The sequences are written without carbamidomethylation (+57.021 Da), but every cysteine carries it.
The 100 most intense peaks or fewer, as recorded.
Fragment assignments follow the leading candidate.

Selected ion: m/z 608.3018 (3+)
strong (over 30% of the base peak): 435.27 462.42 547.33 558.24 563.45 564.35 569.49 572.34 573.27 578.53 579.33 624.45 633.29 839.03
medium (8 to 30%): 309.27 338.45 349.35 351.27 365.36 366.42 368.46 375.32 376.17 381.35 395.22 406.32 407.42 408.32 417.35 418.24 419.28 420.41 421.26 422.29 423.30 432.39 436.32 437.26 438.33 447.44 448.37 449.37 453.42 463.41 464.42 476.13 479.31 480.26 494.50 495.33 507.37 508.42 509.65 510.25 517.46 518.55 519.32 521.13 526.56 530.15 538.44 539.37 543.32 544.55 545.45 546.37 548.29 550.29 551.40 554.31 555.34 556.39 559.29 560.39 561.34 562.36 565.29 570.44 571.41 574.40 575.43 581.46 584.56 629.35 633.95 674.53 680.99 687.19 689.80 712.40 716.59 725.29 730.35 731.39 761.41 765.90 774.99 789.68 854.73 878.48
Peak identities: y3+ (375.32), b6+ (558.24), b6+ iso1 (559.29), y4+ (561.34), b13++ (575.43), b7+ (629.35), y12++ (633.29), y5+ (674.53), b8+ (730.35), y6+ (731.39), y15++ (774.99), b17++ (839.03), y7+ (878.48)
Peptide: GGCVALATGSAM[+15.9949]GLWEVK
How sure: 99%
Not ruled out: -
Precursor error: +4.5 ppm
Explained intensity: 15%
Cleavages seen: 10 of 17
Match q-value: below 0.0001
Taxon: Homo sapiens

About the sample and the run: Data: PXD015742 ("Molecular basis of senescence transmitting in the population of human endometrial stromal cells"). Sampled organism(s): Homo sapiens. Sample details: strain: endometrial stromal cells from menstrual blood; material: conditioned medium (secretome); treatment: sublethal H2O2 oxidative stress (senescent); time: 7 days after oxidative stress; medium: serum-free DMEM/F12, 16 h conditioning. Proteolysis was carried out with trypsin. The data come from LTQ Orbitrap Velos. The fragment scans are low resolution (about ±0.5 m/z).